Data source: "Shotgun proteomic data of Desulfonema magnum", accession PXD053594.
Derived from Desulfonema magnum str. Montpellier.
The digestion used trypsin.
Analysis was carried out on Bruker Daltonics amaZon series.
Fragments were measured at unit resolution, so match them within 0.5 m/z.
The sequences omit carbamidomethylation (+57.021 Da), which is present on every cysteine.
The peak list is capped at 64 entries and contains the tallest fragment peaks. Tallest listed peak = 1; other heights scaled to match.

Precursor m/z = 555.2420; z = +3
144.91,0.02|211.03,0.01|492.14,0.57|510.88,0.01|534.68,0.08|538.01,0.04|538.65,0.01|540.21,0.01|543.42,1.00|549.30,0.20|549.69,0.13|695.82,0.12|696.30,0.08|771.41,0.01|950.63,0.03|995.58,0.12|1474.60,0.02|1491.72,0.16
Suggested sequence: ATTPQHCPGYEQFK, probability 90%
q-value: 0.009
Organism: Desulfonema magnum
Peak assignments:
| m/z | ion |
|---|---|
| 492.14 | y12-H2O 3+ |
| 549.30 | precursor-H2O 3+ |
| 695.82 | y11 2+ |
| 771.41 | y6 |
| 950.63 | b9 |
| 1474.60 | y12-NH3 |
| 1491.72 | y12 |